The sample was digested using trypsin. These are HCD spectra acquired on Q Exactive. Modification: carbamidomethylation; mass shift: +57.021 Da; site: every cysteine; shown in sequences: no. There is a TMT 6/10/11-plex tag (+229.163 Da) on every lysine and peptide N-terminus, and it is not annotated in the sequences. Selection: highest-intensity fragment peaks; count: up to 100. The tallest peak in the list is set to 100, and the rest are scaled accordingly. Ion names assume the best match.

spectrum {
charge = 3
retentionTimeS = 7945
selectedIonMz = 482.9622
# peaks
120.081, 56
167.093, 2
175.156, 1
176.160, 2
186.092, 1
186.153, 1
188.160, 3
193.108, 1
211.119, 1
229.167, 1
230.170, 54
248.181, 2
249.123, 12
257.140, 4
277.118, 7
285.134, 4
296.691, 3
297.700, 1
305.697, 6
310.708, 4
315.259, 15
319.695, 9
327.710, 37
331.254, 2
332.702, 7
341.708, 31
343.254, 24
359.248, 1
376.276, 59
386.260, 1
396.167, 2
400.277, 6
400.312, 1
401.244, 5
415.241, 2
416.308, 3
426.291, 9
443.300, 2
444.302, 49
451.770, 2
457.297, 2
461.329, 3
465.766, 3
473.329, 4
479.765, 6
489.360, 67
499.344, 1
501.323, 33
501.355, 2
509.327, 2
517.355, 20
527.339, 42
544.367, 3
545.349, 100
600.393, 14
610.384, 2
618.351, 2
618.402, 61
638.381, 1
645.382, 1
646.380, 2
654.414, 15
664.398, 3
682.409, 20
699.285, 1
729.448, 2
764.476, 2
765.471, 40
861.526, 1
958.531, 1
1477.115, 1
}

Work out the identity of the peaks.
376.276: y1+ | 489.360: y2+ | 618.402: y3+ | 765.471: y4+ | 451.770: y5++ | 343.254: b1+ | 444.302: b2+ | 545.349: b3+ | 682.409: b4+ | 341.708: b4++ | 415.241: b5++ | 479.765: b6++ | 359.248: y1-NH3+ | 600.393: y3-H2O+ | 426.291: b2-H2O+ | 527.339: b3-H2O+ | 664.398: b4-H2O+ | 332.702: b4-H2O++ | 315.259: a1+ | 416.308: a2+ | 517.355: a3+ | 654.414: a4+ | 249.123: internal-FE-CO | 257.140: internal-HF-CO | 277.118: internal-FE | 285.134: internal-HF | 120.081: immonium F | 230.170: tag ion

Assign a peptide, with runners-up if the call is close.
ITTHFELK
Probability: 0.99
Also possible: none found

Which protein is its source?
GTP:AMP phosphotransferase AK3, mitochondrial (AK3, Q9UIJ7), residues 27 to 34.

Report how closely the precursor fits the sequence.
Against the calculated m/z of 482.9622, the error is 0.0 ppm.